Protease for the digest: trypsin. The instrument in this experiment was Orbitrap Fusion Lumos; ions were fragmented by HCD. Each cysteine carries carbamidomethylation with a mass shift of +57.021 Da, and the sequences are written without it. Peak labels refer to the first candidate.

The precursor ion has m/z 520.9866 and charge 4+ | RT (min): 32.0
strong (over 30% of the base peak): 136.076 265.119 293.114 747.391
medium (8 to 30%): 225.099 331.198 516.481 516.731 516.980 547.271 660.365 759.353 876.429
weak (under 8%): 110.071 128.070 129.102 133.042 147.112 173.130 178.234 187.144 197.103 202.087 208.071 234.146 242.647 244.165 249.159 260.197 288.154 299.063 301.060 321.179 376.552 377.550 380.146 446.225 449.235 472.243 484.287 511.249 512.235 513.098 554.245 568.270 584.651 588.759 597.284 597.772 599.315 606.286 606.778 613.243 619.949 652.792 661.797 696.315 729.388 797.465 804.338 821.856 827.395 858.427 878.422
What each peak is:
  147.112 y1 +K
  260.197 y2 +L
  484.287 y4 +SH
  242.647 y4++
  599.315 y5 +D
  759.353 y6 +C
  821.856 y13++
  225.099 b2 +SH
  568.270 b5 +TLE
  554.245 b9++
  597.772 b10++ +S
  661.797 b11++ +Q
  129.102 y1-H2O
  588.759 b10-H2O++
  652.792 b11-H2O++
  197.103 a2
  516.481 p-H2O++++
  516.731 p-NH3++++
  110.071 imm. H
  133.042 imm. C(cam)
  516.980 p-NH3++++ isotope
Putative IDs:
1) SHTLELHCESQCDSHLK: very strong
Molecular formula: C84H133N27O31S2
Theoretical neutral mass: 2079.9102 Da
Order taken from the database: S1-H2, T3-L4, L6-E9, S14-H15
Further peaks fit a co-eluting peptide: YESLTDPSK, 2+, precursor 520.25. Ions: y2 234.146, b2 293.114, y3 331.198, b3 380.146, y4 446.225, y5 547.271, y7 747.391, y8 876.429